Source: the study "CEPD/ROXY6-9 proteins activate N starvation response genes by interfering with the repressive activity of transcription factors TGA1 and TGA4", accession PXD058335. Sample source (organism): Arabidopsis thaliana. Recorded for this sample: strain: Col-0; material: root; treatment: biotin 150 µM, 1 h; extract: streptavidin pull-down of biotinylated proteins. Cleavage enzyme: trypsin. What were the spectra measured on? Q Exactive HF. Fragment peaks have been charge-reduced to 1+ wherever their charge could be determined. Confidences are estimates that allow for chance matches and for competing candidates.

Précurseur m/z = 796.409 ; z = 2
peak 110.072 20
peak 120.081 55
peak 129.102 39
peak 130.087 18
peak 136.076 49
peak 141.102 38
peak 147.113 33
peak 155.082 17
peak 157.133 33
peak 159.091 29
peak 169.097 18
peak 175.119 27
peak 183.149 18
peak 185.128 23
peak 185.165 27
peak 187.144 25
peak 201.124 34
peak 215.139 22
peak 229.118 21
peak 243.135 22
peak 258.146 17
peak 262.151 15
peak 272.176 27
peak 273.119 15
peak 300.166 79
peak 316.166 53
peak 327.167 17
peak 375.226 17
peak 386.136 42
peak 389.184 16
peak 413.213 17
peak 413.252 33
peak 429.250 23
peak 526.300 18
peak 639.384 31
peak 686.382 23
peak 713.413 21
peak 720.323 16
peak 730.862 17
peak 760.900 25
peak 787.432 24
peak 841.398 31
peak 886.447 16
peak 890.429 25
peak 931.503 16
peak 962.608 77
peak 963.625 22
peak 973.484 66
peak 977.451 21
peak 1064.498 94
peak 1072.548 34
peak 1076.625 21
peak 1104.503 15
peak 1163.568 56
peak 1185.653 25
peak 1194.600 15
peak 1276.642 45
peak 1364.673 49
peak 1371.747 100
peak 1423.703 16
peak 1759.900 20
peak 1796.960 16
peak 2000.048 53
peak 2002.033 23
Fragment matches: 120.081 imm(F), 129.102 y1-H2O+, 130.087 y1-NH3+, 141.102 a2+, 147.113 y1+, 169.097 b2+, 258.146 y2-H2O+, 327.167 b4+, 375.226 y3+, 760.900 y14++, 1104.503 b11+, 1194.600 y10+, 1423.703 y13+
What it could be:
1. APGTAMEFS[+27.9949]LAIVEK [0.30]
Observed mass: 1590.803 Da